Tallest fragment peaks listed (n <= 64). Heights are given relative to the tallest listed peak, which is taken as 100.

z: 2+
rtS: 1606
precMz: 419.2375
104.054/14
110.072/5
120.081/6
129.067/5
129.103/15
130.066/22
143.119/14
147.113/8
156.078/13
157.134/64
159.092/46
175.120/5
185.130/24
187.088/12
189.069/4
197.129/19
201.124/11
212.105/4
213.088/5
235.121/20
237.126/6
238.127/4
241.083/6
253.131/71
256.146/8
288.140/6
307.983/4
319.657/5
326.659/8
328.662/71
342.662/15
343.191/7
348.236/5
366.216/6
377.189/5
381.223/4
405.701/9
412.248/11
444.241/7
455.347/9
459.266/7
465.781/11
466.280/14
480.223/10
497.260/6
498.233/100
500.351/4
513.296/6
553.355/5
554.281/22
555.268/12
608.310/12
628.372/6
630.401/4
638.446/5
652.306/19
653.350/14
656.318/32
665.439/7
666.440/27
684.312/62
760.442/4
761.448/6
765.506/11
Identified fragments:
m/z 156.078: y1
m/z 253.131: y2
m/z 366.216: y3
m/z 497.260: y4
m/z 554.281: y5
m/z 653.350: y6
m/z 185.130: b2
m/z 235.121: y2-H2O
m/z 157.134: a2
m/z 288.140: int. VGM
m/z 104.054: immonium M
m/z 110.072: immonium H
Top hit: AIVGMLPH (confident)
Modified residues: none; Calculated mass: 836.4578 Da; Mass error: +3.1 ppm; Share of listed intensity explained: 27%; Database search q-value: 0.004; Protein match: Large ribosomal subunit protein uL13 (rplM, A0A1M6GB11); Residues: 105-112

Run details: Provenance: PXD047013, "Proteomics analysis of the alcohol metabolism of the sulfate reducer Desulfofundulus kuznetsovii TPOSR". The material is from Desulfofundulus sp. TPOSR. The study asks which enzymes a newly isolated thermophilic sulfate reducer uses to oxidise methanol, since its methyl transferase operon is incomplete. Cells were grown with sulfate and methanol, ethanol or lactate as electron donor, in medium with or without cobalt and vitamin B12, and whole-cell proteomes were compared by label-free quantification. The sample: strain: TPOSR (DSM 110707); genome: GCF_011393055.1; material: cells; treatment: lactate (20 mM) as electron donor; time: mid-exponential phase. The peptides come from proteins digested with trypsin. Instrument: Orbitrap Exploris 480, HCD.